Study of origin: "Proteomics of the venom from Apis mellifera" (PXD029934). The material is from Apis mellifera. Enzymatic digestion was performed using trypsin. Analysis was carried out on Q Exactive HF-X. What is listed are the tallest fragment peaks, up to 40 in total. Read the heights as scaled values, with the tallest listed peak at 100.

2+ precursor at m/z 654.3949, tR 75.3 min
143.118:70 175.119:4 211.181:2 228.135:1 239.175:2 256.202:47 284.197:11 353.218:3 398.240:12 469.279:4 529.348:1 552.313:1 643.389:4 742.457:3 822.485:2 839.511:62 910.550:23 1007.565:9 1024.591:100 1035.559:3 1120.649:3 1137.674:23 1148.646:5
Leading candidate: [Carbamidomethyl]-ILNAPVNQLIR
Confidence: highly likely
Mods: carbamidomethylation on the N-terminus; Formula: C58H102N18O16; Error: +2.4 ppm; Explained intensity: 96%; Cleavages seen: 8 of 10; From protein: Major royal jelly protein 9 (Mrjp9, A0A7M6W880); Position in protein: 397-407; Precursor neutral mass: 1306.775 Da
Ions assigned: a1 (143.118), y1 (175.119), int LN (228.135), a2 (256.202), b2 (284.197), b3 (398.240), b4 (469.279), y4 (529.348), int PVNQL (552.313), y5 (643.389), y6 (742.457), y7-NH3 (822.485), y7 (839.511), y8 (910.550), y9-NH3 (1007.565), y9 (1024.591), y10-NH3 (1120.649), y10 (1137.674)